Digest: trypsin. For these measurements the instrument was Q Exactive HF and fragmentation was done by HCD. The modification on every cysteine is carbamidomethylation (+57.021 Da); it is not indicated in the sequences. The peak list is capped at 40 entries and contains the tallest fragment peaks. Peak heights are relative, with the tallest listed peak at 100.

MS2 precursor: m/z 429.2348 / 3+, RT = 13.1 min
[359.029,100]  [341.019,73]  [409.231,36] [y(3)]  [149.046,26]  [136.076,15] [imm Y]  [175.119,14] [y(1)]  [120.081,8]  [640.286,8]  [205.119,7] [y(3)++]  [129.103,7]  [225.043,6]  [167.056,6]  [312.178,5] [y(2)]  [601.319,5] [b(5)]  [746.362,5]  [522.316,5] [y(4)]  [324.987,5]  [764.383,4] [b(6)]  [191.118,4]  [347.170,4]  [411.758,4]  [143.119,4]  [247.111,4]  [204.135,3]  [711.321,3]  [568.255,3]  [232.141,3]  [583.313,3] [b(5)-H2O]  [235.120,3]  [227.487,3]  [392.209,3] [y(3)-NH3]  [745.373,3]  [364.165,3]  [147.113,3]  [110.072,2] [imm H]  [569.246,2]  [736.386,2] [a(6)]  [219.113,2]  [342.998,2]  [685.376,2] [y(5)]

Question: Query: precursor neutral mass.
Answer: Result 1284.683 Da; calc: (m/z − 1.00728) × 3.

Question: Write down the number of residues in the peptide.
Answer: Its length is 10 residues.

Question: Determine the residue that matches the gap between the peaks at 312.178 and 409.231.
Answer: Subtraction gives 97.053, which matches the residue mass of proline (P) (97.053).

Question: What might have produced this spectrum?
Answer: KIEETYLPHR (firm)

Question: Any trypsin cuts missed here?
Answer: 1, C-terminal to K1.

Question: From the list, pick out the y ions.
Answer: y1, y2, y3, y4 and y5.

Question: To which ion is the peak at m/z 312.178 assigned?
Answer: It is y(2) at m/z 312.178: the last 2 residues (HR), charge 1+.